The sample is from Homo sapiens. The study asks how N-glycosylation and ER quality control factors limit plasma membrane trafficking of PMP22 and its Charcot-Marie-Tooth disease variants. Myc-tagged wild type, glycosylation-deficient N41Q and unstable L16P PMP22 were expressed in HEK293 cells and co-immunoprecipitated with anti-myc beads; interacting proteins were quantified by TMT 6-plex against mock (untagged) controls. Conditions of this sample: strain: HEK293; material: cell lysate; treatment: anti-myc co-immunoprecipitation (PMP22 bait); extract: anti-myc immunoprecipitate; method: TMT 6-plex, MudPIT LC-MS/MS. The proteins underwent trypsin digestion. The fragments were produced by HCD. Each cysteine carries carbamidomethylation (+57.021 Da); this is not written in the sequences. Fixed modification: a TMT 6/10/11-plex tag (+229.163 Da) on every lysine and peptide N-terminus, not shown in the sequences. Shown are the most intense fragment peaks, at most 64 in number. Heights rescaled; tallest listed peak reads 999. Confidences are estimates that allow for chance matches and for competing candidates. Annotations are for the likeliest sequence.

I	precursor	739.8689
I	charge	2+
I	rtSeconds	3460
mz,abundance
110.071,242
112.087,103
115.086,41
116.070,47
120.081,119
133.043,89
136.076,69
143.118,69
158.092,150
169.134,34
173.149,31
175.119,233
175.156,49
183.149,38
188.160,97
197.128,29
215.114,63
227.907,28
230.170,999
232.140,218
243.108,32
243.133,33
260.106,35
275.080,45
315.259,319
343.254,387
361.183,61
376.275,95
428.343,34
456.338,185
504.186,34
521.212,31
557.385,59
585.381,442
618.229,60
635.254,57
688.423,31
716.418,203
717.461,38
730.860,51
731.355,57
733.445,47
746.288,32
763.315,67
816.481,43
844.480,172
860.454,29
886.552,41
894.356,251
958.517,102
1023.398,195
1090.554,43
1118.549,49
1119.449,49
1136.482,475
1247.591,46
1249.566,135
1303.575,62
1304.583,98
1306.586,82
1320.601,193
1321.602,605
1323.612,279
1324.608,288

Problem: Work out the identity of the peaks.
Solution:
175.119 y1
232.140 y2
361.183 y3
521.212 y4
635.254 y5
763.315 y6
894.356 y7
1023.398 y8
1136.482 y9
343.254 b1
456.338 b2
585.381 b3
716.418 b4
844.480 b5
958.517 b6
1118.549 b7
1247.591 b8
158.092 y1-NH3
215.114 y2-NH3
504.186 y4-NH3
618.229 y5-NH3
746.288 y6-NH3
1119.449 y9-NH3
315.259 a1
428.343 a2
557.385 a3
688.423 a4
816.481 a5
1090.554 a7
730.860 p-H2O++
731.355 p-NH3++
243.108 internal QN
243.133 internal LE
260.106 internal MQ
275.080 internal NC
112.087 immonium R-NH3
133.043 immonium C(cam)
230.170 whole tag

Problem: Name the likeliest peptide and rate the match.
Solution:
  ILEMQNCEGR (99%)

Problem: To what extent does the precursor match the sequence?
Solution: The mass error is +0.8 ppm, as the calculated m/z is 739.8683.

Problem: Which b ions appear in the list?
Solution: b1, b2, b3, b4, b5, b6, b7 and b8.

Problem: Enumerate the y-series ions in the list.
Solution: y1, y2, y3, y4, y5, y6, y7, y8 and y9.